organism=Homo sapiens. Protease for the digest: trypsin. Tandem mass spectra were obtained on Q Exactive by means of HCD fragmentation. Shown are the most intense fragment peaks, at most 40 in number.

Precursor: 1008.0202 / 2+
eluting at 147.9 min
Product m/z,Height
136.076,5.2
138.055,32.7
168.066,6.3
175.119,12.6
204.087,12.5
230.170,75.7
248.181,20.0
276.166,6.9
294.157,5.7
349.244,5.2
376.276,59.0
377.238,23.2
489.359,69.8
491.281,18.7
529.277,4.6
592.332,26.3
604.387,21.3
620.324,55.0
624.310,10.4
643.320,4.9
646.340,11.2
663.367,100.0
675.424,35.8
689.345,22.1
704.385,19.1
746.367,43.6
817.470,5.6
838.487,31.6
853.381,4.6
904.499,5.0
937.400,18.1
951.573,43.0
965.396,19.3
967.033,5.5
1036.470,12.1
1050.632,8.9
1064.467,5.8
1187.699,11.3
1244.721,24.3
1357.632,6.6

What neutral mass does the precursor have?
Using (m/z − 1.00728) × 2, the mass is 2014.026 Da.

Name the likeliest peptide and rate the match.
(tmt)-FNEC(triox)GHVLYADIK(tmt)
Certainty: fairly high

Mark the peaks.
Y immonium = 136.076, whole tag = 230.170, int. GHV = 294.157, a1 = 349.244, y1 = 376.276, b1 = 377.238, y2 = 489.359, b2 = 491.281, a3 = 592.332, y3 = 604.387, b3 = 620.324, y4 = 675.424, y5 = 838.487, a6 = 937.400, y6 = 951.573, b6 = 965.396, a7 = 1036.470, y7 = 1050.632, b7 = 1064.467, y8 = 1187.699, y9 = 1244.721

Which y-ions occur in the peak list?
y1, y2, y3, y4, y5, y6, y7, y8 and y9.